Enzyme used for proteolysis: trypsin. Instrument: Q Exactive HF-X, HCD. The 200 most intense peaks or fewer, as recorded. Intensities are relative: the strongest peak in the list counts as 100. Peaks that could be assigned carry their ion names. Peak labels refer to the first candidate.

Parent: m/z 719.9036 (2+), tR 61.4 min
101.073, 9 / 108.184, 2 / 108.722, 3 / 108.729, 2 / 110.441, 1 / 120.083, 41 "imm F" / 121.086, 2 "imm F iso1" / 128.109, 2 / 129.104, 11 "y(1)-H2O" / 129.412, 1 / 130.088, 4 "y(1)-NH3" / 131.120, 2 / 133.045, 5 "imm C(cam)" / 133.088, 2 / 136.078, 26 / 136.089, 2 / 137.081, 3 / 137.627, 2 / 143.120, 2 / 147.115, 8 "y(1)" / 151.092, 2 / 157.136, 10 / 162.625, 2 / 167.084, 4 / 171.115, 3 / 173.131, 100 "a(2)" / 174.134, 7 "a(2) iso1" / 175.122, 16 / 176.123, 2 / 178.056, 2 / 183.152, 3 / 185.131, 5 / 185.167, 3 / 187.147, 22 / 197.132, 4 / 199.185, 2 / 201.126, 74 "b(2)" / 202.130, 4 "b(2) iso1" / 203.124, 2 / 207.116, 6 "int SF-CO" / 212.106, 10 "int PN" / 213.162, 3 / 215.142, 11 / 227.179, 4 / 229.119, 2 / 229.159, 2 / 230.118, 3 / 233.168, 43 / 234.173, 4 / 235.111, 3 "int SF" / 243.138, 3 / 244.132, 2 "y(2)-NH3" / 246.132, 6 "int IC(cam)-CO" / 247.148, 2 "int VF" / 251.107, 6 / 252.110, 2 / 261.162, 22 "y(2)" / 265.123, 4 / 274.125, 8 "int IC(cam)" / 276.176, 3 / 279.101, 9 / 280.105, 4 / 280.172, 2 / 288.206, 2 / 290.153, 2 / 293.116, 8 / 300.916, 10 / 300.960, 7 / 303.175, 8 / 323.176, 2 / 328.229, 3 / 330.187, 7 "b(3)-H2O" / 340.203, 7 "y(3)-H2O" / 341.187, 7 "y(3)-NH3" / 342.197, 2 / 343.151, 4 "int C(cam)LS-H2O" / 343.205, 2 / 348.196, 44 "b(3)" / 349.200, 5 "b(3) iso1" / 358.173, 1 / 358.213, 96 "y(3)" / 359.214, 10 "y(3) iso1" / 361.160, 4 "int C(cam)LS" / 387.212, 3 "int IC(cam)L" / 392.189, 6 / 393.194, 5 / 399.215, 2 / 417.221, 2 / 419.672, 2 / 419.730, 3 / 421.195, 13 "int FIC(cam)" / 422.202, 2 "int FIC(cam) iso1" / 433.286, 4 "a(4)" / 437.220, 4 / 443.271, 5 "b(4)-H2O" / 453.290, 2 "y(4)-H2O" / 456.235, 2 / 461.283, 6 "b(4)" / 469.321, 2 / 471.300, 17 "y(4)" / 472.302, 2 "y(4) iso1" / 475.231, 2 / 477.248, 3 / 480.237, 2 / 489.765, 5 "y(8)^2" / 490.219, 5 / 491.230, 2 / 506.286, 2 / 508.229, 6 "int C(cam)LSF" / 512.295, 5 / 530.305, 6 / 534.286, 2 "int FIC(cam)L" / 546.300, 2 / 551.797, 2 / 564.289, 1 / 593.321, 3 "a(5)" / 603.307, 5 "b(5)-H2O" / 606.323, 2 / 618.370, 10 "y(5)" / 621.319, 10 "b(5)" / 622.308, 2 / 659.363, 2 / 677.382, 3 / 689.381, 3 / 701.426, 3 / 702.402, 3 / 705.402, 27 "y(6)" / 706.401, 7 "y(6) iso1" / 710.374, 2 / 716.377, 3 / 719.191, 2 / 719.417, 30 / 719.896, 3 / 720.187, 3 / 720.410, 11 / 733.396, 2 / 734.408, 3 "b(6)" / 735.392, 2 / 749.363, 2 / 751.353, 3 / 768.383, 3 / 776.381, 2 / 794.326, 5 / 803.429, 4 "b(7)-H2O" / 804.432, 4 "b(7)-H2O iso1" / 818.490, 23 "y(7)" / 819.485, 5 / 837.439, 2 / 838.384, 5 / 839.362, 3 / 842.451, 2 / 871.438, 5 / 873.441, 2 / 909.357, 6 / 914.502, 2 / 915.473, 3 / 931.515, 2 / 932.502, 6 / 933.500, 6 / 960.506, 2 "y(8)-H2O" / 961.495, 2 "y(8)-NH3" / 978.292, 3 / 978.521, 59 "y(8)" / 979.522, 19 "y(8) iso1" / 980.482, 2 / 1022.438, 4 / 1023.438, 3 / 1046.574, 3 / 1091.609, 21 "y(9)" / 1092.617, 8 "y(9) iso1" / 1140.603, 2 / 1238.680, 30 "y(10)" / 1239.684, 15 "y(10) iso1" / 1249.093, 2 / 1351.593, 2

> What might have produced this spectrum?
{"TVFIC(cam)LSFLPNK": 0.99}

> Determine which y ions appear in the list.
y1, y2, y3, y4, y5, y6, y7, y8, y9 and y10.

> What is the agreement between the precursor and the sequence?
The calculated m/z comes out at 719.8918, for an error of +16.4 ppm.